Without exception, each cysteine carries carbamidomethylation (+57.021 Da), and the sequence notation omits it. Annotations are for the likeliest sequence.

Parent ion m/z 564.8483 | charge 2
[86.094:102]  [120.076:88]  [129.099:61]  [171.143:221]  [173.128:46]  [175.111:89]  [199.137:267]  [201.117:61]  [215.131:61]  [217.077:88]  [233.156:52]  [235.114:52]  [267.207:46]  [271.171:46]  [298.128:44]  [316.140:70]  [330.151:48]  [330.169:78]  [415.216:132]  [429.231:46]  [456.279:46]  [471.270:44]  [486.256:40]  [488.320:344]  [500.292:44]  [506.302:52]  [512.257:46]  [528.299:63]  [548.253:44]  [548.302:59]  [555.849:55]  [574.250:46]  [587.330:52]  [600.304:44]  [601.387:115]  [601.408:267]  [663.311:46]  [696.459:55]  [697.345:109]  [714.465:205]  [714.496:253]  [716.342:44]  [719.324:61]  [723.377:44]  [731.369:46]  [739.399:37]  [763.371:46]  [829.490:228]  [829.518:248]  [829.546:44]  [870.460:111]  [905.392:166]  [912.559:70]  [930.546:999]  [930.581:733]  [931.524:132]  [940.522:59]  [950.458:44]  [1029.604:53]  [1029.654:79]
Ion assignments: y4 at 488.320 | y5 +I at 601.408 | y6 +L at 714.496 | y7 +D at 829.518 | y8 +T at 930.546 | b4 at 415.216 | b5 +L at 528.299 | y8-H2O at 912.559 | precursor-H2O(2+) at 555.849 | int. TDL at 330.169 | int. VTDL at 429.231 | imm L/I at 86.094
Peptide: VVTDLISLIR, probability 99%
Formula: C51H93N13O15 | Monoisotopic mass: 1127.6914 Da | Mass error: -8.3 ppm | Cleavages seen: 5 of 9 | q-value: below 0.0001 | Source protein: Coilin (COIL, P38432) | Location: 37-46 | Organism: Homo sapiens | Measured neutral mass: 1127.682 Da | Stretches of unproven order: S7-R10

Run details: The sample under study is from Homo sapiens. Sample details: strain: 201B7 (induced pluripotent stem cell line); material: cells. Protein digestion was performed with trypsin. Which instrument? TripleTOF 5600.